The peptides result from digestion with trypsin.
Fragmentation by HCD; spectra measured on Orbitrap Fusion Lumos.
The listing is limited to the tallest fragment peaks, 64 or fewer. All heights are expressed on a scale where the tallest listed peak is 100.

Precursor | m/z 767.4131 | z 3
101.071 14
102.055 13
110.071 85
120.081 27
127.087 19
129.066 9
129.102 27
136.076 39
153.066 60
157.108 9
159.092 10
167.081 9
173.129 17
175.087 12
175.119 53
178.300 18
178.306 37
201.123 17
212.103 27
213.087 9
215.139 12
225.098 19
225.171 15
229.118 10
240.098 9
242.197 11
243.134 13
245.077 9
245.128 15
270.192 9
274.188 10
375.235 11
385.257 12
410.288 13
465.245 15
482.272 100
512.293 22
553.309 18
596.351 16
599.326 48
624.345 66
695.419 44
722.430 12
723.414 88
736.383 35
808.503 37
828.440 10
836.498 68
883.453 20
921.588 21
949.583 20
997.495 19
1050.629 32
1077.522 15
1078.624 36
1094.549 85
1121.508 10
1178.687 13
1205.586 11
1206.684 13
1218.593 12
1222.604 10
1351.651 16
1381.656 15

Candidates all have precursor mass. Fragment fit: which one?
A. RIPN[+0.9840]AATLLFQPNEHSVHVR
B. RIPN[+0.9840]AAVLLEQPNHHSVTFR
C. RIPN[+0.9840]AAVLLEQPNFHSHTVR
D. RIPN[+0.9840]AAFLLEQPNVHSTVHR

C fits best.

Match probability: 98%
Identified fragments: 101.07 [Q immonium]; 102.06 [E immonium]; 110.07 [H immonium]; 120.08 [F immonium]; 127.09 [b2-NH3++]; 157.11 [y1-H2O]; 173.13 [internal TV-CO]; 175.12 [y1]; 201.12 [internal TV]; 212.10 [internal PN]; 213.09 [internal PN[+0.9840]]; 215.14 [internal LE-CO]; 225.10 [internal HS]; 242.20 [a2]; 243.13 [internal LE]; 270.19 [b2]; 274.19 [y2]; 375.24 [y3]; 465.25 [b4-NH3]; 482.27 [b4]; 512.29 [y4]; 553.31 [b5]; 596.35 [a6]; 599.33 [y5]; 624.35 [b6]; 695.42 [a7]; 723.41 [b7]; 736.38 [y6]; 808.50 [a8]; 836.50 [b8]; 883.45 [y7]; 921.59 [a9]; 949.58 [b9]; 997.50 [y8]; 1050.63 [a10]; 1077.52 [y9-NH3]; 1078.62 [b10]; 1094.55 [y9]; 1178.69 [a11]; 1205.59 [y10-NH3]; 1206.68 [b11]; 1222.60 [y10]; 1351.65 [y11]